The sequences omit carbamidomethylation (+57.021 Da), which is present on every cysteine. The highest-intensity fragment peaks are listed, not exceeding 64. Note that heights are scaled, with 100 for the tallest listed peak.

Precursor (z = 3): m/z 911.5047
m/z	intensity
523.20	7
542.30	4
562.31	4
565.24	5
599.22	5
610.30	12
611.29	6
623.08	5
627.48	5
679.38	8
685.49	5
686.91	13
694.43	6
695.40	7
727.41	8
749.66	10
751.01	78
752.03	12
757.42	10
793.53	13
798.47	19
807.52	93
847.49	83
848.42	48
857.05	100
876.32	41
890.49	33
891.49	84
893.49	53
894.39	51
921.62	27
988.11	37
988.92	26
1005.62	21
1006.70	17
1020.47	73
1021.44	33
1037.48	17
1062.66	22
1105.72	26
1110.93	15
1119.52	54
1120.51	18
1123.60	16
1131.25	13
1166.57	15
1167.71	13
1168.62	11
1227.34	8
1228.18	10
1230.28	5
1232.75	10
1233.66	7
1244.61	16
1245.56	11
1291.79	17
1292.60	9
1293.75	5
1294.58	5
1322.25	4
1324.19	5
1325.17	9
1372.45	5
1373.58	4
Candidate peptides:
1. TFEIIVHQYIQQLVEPALSMLQK[Label:2H(4)], 99%
Calculated mass: 2731.4921 Da; Precursor mass error: +0.1 ppm; Backbone bonds with an ion: 10 of 22; Source protein: Interferon-induced GTP-binding protein Mx2 (MX2, P20592); Neutral mass: 2731.492 Da; Stretches of unproven order: T1-I10, P16-A17, M20-Q22
Peak labels: 523.20 y4, 610.30 y5 +S, 891.49 y8 +PAL, 1020.47 y9 +E, 1119.52 y10 +V, 1232.75 y11 +L, 1244.61 b10, 686.91 b11++ +Q, 751.01 b12++ +Q, 807.52 b13++ +L, 857.05 b14++ +V, 921.62 b15++ +E, 1005.62 b17++ +PA, 1105.72 b19++ +LS, 1291.79 b22++ +MLQ, 798.47 b13-H2O++, 611.29 y5 isotope, 1021.44 y9 isotope, 1120.51 y10 isotope, 1233.66 y11 isotope, 1245.56 b10 isotope

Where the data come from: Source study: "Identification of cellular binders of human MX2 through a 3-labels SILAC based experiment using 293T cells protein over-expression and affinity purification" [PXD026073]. In terms of species, the sample is from Homo sapiens. The digestion used trypsin. The instrument used was LTQ Orbitrap Velos. Low-resolution MS/MS; allow 0.5 m/z on fragment masses.